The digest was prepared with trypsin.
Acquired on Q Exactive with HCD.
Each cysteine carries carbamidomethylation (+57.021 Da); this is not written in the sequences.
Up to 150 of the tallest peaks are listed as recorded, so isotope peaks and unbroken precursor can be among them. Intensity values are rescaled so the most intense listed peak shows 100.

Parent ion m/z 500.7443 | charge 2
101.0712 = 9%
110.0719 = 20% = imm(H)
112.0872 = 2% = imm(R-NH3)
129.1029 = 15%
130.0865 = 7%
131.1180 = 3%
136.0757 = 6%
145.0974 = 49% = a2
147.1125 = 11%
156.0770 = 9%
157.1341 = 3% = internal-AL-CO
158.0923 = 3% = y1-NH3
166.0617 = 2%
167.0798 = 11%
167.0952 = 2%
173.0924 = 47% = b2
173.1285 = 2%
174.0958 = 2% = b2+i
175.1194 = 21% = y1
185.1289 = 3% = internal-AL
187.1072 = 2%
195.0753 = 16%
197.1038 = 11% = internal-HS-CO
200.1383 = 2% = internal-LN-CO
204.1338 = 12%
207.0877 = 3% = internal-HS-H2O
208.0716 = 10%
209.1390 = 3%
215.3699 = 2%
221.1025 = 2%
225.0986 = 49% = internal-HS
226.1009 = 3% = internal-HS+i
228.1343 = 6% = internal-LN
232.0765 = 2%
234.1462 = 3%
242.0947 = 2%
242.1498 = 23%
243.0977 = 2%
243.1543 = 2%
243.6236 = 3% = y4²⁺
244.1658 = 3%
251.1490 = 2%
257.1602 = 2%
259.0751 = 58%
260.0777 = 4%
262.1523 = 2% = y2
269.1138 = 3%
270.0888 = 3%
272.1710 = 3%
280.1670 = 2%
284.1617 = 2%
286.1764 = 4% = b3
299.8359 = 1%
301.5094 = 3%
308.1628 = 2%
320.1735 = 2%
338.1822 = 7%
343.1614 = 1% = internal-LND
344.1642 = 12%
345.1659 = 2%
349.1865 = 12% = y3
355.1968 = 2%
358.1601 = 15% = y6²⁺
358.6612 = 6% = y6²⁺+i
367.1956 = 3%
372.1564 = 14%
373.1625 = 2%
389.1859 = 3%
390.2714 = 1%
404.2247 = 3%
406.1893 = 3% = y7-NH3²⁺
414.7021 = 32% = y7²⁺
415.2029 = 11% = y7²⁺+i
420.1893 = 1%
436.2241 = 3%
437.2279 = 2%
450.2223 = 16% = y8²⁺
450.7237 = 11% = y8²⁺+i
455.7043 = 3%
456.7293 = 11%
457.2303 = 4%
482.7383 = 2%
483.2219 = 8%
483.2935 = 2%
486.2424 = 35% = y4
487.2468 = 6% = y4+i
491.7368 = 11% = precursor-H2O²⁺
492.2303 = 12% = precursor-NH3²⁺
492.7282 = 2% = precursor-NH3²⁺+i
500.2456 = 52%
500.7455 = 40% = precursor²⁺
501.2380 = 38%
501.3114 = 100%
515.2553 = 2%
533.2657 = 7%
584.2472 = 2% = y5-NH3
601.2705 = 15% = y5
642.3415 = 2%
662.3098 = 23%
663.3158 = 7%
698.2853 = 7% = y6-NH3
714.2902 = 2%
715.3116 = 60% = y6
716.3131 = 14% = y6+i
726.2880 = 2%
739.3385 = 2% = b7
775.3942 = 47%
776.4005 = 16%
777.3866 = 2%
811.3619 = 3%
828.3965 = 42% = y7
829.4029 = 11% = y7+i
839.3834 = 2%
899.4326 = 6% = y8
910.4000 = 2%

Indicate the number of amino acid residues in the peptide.
Number of residues: 9.

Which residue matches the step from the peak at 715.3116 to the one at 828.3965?
gap=113.0849; residue=leucine or isoleucine (L/I); residue mass=113.0841

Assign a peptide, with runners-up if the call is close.
1. TALNDHSSR, very strong

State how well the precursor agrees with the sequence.
The calculated m/z comes out at 500.7440, for an error of +0.7 ppm.

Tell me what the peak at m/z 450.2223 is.
That's y8²⁺ at m/z 450.2223, in other words the last 8 residues (ALNDHSSR), charge 2+.